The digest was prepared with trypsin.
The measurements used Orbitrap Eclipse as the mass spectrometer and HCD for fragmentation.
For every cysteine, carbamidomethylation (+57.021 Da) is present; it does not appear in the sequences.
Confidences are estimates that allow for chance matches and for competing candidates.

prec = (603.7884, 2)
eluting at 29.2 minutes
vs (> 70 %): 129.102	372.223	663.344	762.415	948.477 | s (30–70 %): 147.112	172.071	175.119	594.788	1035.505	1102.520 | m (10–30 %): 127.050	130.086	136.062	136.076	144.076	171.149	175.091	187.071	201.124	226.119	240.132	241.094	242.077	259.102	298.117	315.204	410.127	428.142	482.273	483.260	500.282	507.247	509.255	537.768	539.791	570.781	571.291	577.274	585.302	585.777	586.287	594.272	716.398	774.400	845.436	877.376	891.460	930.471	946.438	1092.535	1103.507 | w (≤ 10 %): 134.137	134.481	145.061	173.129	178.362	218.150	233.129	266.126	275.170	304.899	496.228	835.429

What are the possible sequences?
NGSGEVYQGPAK (near certain)

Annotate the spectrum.
  127.050 int(GS-H2O)
  129.102 y1-H2O
  130.086 y1-NH3
  136.076 Y immonium
  144.076 a2
  145.061 int(GS)
  147.112 y1
  172.071 b2
  187.071 int(GE)
  201.124 y2-NH3
  218.150 y2
  226.119 int(GPA)
  241.094 b3-H2O
  242.077 b3-NH3
  259.102 b3
  298.117 b4-H2O
  315.204 y3
  372.223 y4
  428.142 b5-NH3
  483.260 y5-NH3
  500.282 y5
  509.255 y10-H2O(2+)
  537.768 y11-H2O(2+)
  594.788 prec-H2O(2+)
  663.344 y6
  762.415 y7
  891.460 y8
  930.471 y9-H2O
  948.477 y9
  1035.505 y10
  1092.535 y11

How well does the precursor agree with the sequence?
From the calculated m/z, 603.7911, an error of -4.5 ppm follows.

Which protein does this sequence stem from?
Peroxisomal multifunctional enzyme type 2 (H671_2g5588, A0A061IM51), residues 709 to 720 (other genes whose proteins hold it: 3).

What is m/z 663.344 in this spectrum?
m/z 663.344 is assigned as y6, that is, the last 6 residues (YQGPAK), charge 1+.

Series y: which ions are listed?
y1, y2, y3, y4, y5, y6, y7, y8, y9, y10 and y11.